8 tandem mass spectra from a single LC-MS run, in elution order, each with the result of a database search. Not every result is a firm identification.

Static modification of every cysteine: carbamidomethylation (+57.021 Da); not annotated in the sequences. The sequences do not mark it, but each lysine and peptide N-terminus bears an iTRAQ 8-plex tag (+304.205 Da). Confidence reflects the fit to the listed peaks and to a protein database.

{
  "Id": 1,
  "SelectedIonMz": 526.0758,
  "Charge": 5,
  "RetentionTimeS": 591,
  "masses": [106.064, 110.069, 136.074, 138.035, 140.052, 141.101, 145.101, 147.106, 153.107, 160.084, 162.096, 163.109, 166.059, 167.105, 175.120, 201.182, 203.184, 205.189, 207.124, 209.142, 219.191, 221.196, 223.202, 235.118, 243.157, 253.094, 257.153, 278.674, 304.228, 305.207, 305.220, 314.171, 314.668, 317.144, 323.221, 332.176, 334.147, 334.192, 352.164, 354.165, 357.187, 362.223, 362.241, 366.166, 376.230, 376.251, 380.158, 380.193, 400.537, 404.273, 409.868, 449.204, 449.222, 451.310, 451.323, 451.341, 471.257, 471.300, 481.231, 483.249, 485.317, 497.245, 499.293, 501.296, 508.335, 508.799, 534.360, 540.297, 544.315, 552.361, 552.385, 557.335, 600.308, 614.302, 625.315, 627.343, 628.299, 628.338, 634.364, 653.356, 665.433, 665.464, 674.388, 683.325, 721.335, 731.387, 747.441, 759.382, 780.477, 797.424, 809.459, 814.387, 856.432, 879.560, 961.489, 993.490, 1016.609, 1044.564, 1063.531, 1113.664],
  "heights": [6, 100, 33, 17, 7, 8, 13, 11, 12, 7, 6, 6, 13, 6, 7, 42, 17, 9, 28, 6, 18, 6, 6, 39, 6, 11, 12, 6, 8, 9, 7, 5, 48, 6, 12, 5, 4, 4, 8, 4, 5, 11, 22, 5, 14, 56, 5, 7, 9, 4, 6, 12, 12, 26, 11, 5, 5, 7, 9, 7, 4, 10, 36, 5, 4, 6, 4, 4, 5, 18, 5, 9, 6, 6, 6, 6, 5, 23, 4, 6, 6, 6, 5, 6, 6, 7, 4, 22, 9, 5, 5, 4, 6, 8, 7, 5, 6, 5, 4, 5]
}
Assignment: no peptide assigned
Measured neutral mass: 2625.343 Da

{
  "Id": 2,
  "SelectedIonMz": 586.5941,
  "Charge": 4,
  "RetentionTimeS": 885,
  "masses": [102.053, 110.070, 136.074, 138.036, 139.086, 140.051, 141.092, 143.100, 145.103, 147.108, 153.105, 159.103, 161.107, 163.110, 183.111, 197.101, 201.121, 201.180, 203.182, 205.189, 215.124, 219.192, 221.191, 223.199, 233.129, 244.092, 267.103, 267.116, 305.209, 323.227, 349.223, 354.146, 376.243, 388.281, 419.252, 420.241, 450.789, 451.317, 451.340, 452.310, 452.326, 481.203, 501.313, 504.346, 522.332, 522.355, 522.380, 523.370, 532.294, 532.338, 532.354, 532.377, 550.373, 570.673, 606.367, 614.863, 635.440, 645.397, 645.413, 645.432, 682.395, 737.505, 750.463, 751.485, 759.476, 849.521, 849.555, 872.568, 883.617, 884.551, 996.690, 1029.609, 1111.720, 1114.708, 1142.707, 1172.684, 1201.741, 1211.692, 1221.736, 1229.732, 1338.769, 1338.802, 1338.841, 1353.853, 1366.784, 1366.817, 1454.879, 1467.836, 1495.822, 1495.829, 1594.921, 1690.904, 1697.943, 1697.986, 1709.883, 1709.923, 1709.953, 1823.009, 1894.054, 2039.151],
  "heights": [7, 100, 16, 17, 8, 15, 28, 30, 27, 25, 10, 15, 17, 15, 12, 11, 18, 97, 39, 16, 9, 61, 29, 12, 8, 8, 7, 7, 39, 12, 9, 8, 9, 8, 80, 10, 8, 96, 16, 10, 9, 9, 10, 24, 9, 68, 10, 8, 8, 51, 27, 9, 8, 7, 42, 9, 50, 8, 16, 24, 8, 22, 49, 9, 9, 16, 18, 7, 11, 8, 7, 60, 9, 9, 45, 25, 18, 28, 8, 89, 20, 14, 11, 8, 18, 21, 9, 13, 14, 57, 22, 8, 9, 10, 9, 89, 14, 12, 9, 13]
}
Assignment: NLLNETNQDLKK as its M+1 isotope [probable, 85%] / NLLNETN[Deamidated]QDLKK [unlikely, 10%]
The 1 Da shift has two readings: isotope or deamidation.
Formula: C81[13C]21H176N27[15N]3O31; Calculated monoisotopic mass: 2341.3733 Da; Measured neutral mass: 2342.347 Da (M+1 peak)
Fragment matches under the best match: 305.209 = tag ion, 419.252 = b1, 451.317 = y1, 504.346 = a2, 532.338 = b2, 645.432 = b3, 759.476 = b4, 883.617 = y2, 996.690 = y3, 1111.720 = y4, 1353.853 = y6, 1454.879 = y7, 1697.943 = y9

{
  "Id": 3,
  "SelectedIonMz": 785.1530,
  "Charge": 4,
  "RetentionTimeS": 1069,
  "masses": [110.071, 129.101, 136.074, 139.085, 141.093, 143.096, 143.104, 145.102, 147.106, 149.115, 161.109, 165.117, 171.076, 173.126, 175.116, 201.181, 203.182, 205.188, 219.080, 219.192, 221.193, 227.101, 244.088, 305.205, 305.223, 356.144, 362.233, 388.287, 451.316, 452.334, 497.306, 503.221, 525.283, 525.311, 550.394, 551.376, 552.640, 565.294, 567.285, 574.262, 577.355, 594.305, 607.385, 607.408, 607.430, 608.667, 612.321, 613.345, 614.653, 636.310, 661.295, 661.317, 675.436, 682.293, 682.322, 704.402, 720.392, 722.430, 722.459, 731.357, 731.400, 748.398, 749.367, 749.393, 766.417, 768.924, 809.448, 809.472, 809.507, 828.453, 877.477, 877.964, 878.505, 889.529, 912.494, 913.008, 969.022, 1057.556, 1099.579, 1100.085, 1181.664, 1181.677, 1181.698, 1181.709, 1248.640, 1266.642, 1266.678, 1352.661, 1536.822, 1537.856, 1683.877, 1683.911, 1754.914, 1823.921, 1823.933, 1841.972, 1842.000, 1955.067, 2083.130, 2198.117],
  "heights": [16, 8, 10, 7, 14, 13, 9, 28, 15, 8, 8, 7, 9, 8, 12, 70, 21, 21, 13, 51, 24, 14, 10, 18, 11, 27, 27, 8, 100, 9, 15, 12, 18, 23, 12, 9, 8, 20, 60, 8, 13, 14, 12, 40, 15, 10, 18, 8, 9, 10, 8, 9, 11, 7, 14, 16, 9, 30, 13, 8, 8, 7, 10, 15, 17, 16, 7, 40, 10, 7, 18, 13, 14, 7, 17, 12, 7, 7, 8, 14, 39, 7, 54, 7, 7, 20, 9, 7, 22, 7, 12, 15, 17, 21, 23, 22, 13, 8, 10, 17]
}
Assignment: GYSHKPEEFASIQDMSN[Deamidated]GVK [probable, 90%]
Formula: C117[13C]21H217N34[15N]3O43S; Calculated monoisotopic mass: 3136.6267 Da; Precursor mass error: -14.0 ppm; Measured neutral mass: 3136.583 Da
Fragment matches: 110.071 = Imm-H, 136.074 = Imm-Y, 356.144 = int. PEE, 362.233 = b1, 451.316 = y1, 497.306 = a2, 550.394 = y2, 607.408 = y3, 612.321 = b3, 614.653 = b11+++, 704.402 = b7++, 722.430 = y4, 749.393 = b4, 768.924 = b8++, 809.472 = y5, 877.964 = b10++, 912.494 = b11-H2O++, 969.022 = b12-H2O++, 1099.579 = b14++, 1100.085 = b14++ M+1, 1181.698 = b5, 1536.822 = b8, 1683.911 = b9, 1754.914 = b10, 1823.933 = b11-H2O, 1841.972 = b11, 1955.067 = b12, 2083.130 = b13, 2198.117 = b14

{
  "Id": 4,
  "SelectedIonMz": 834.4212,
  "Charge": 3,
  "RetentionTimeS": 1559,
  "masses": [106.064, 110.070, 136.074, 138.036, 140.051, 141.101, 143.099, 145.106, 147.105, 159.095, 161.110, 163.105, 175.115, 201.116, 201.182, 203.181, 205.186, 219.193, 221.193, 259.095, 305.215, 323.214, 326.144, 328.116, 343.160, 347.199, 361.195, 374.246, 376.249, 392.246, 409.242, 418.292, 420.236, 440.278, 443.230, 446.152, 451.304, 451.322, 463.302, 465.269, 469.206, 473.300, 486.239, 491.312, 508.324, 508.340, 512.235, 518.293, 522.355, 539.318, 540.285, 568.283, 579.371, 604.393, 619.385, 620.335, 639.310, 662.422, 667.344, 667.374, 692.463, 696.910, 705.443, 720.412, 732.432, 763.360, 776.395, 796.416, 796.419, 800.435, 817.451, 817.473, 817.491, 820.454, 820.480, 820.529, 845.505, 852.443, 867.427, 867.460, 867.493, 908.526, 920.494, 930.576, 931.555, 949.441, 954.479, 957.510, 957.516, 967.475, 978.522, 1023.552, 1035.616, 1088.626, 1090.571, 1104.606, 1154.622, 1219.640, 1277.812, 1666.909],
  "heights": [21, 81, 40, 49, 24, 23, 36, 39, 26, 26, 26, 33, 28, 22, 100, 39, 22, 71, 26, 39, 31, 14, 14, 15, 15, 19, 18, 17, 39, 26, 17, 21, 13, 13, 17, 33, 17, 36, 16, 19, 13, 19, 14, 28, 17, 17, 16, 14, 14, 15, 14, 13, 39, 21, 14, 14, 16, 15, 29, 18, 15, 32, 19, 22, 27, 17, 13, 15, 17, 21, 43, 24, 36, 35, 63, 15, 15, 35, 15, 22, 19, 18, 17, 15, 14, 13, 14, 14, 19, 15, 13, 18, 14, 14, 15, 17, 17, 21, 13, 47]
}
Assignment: SVLTDHFN[Deamidated]NMEESLAGK [likely, 65%] / SVLTDHFNN[Deamidated]MEESLAGK [unlikely, 30%]
Localization is not certain.
Source protein: Allene oxide synthase (Ahy_B03g068169, A0A445A908); Measured neutral mass: 2500.242 Da
Fragment matches under the best match: 110.070 = Imm-H, 305.215 = tag ion, 392.246 = b1, 451.322 = y1, 473.300 = b2-H2O, 491.312 = b2, 508.340 = y2, 579.371 = y3, 604.393 = b3, 667.344 = b9++, 692.463 = y4, 705.443 = b4, 820.480 = b5, 908.526 = y6, 949.441 = y14++, 957.516 = b6, 1104.606 = b7, 1219.640 = b8

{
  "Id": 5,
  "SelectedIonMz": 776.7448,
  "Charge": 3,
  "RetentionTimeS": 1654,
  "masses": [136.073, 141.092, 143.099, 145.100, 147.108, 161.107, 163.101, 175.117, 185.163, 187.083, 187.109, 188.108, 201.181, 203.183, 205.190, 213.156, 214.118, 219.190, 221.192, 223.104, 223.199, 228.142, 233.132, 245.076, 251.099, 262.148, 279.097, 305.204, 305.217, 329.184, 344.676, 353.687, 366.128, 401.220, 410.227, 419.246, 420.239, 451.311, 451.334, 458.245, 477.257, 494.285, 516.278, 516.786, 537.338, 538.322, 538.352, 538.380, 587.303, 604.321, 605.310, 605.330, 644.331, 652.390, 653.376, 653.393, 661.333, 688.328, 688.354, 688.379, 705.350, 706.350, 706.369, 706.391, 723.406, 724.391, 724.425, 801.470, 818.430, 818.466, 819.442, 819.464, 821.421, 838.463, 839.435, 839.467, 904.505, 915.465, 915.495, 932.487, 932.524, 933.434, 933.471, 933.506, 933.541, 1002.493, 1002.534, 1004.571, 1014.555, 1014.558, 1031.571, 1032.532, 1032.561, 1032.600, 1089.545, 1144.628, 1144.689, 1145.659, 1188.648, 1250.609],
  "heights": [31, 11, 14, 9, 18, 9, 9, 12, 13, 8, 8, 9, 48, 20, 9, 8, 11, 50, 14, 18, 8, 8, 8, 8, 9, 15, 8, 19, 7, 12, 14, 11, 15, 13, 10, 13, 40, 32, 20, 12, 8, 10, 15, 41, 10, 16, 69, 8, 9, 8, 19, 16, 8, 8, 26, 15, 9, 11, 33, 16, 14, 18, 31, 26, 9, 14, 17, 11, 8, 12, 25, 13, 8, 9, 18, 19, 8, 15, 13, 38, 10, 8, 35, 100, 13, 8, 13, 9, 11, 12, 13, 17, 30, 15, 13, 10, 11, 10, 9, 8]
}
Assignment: no reliable match
Measured neutral mass: 2327.213 Da

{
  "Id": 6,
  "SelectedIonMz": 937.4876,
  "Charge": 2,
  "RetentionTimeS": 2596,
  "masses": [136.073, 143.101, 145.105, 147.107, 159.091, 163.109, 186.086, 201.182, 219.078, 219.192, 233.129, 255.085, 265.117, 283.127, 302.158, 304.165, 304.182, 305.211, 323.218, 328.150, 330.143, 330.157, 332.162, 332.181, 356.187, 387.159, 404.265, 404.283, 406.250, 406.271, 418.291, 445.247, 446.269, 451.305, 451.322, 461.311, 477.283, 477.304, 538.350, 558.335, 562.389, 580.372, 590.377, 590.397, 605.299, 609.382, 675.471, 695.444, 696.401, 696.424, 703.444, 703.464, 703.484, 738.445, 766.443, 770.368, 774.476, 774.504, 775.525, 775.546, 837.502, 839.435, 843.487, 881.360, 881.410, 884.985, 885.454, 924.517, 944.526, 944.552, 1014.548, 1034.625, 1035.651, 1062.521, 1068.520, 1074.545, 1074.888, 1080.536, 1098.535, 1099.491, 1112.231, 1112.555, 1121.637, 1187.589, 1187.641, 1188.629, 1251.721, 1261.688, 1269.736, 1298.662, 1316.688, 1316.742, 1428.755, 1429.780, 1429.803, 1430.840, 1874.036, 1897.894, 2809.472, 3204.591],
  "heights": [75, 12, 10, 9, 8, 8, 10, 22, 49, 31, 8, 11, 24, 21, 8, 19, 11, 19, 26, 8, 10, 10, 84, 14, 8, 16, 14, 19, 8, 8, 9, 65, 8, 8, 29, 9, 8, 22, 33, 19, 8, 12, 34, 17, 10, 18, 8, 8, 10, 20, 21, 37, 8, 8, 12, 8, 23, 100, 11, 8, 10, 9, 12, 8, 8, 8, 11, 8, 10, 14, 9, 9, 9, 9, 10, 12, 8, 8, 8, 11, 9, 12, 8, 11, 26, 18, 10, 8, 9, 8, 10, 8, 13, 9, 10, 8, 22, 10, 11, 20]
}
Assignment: TALLAPYSFSGGGQLS as its M+1 isotope [possible, 60%]
Measured neutral mass: 1872.961 Da (M+1 peak)
Fragment matches: 136.073 = Imm-Y, 305.211 = tag ion, 477.304 = b2, 562.389 = a3, 590.377 = b3, 605.299 = y7, 675.471 = a4, 703.464 = b4, 774.504 = b5, 1034.625 = b7, 1099.491 = y11, 1121.637 = b8

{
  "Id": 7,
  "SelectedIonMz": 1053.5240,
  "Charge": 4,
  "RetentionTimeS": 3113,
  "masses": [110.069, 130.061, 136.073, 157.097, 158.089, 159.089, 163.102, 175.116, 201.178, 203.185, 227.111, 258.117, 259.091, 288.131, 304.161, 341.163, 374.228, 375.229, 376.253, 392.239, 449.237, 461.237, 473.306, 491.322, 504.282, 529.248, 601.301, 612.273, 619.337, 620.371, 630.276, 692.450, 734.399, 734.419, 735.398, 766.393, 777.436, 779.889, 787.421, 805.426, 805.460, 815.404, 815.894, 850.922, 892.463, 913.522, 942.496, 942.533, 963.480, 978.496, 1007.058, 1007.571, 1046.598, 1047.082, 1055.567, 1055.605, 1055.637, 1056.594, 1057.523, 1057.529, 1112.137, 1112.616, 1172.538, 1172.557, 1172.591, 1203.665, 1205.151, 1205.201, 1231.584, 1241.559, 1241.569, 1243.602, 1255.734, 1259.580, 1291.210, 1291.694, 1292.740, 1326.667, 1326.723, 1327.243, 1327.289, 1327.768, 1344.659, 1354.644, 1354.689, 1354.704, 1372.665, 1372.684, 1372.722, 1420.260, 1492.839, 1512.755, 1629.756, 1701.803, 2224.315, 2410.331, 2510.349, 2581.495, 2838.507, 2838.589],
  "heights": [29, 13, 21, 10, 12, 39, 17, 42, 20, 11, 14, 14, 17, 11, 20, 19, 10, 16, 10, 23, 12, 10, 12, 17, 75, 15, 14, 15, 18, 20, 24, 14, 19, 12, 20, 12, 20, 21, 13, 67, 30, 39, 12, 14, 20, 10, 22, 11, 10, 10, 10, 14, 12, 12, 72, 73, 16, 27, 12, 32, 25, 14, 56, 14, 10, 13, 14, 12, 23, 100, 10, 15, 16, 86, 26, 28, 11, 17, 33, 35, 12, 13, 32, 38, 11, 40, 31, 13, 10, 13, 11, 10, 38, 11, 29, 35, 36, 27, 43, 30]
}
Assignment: SVENAHDDSIWAATWLPSTASRPPLLLTGSLDETVR as its M+1 isotope [probable, 85%]
Formula: C179[13C]7H293N50[15N]O60; Calculated monoisotopic mass: 4209.1649 Da; Measured neutral mass: 4210.067 Da (M+1 peak)
Fragment matches: 110.069 = Imm-H, 158.089 = y1-NH3, 175.116 = y1, 375.229 = y3, 392.239 = b1, 473.306 = b2-H2O, 491.322 = b2, 504.282 = y4, 601.301 = y5-H2O, 734.399 = b4, 735.398 = b4 M+1, 779.889 = b11++, 787.421 = b5-H2O, 805.426 = b5, 815.404 = b12++, 850.922 = b13++, 942.496 = b6, 1007.058 = y19++, 1047.082 = y20-NH3++, 1055.567 = y20++, 1057.523 = b7, 1112.137 = y21++, 1172.557 = b8, 1203.665 = y11, 1205.151 = y22++, 1231.584 = a9, 1241.569 = b9-H2O, 1259.580 = b9, 1291.210 = y24++, 1326.723 = y25++, 1354.644 = b10-H2O, 1372.665 = b10, 1492.839 = y14-H2O, 1629.756 = b12, 2510.349 = y23, 2838.507 = y26

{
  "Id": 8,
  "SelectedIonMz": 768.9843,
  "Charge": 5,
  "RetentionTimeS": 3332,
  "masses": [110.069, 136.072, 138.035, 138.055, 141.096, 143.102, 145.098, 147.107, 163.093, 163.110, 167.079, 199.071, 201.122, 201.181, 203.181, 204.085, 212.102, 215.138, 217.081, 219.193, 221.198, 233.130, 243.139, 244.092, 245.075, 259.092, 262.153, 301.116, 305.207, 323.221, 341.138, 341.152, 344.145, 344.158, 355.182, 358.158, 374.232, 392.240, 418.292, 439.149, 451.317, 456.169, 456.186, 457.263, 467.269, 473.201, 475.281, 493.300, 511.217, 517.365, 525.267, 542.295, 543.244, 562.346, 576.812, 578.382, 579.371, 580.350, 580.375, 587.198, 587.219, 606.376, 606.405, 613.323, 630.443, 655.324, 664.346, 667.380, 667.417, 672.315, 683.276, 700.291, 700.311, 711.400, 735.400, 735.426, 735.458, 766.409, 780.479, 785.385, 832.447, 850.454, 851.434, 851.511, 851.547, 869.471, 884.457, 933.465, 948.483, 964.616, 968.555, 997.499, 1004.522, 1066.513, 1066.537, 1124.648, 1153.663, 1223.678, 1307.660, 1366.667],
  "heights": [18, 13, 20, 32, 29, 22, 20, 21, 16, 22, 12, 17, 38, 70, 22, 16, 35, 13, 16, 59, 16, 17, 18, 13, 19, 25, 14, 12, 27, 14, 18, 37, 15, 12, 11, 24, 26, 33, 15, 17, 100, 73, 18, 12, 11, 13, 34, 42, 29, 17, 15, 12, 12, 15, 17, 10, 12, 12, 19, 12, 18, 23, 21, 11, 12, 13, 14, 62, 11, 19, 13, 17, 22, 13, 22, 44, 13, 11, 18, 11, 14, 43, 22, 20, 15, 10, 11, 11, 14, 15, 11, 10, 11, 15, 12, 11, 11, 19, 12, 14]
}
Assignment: STLEDTDN[Deamidated]GQLEDIDIIPNEDMLLALSEK [likely, 65%] / STLEDTDNGQLEDIDIIPNEDMLLALSEK as its M+1 isotope [unlikely, 20%]
The 1 Da shift has two readings: isotope or deamidation.
Measured neutral mass: 3839.885 Da
Fragment matches under the best match: 301.116 = int. N[Deamidated]GQ, 344.145 = int. DID, 358.158 = int. LED, 392.240 = b1, 451.317 = y1, 456.169 = int. PNED, 475.281 = b2-H2O, 493.300 = b2, 562.346 = y2-H2O, 578.382 = a3, 580.350 = y2, 606.376 = b3, 667.380 = y3, 735.426 = b4, 780.479 = y4, 832.447 = y12++, 850.454 = b5, 851.511 = y5, 933.465 = b6-H2O, 964.616 = y6, 1066.513 = b7

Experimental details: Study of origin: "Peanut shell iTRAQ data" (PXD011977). The sample was taken from Arachis hypogaea. Proteomic identification and quantitation of peanut shells under different treatment conditions. Samples were iTRAQ-labelled, pooled into two multiplexed sets, and each set was separated into high-pH reversed-phase fractions analysed by LC-MS/MS. Conditions of this sample: run type: fraction series; material: shell; extract: high-pH reversed-phase peptide fraction; itraq channels: mixed treatment conditions. Proteins were subjected to digestion with trypsin. Measured on TripleTOF 5600.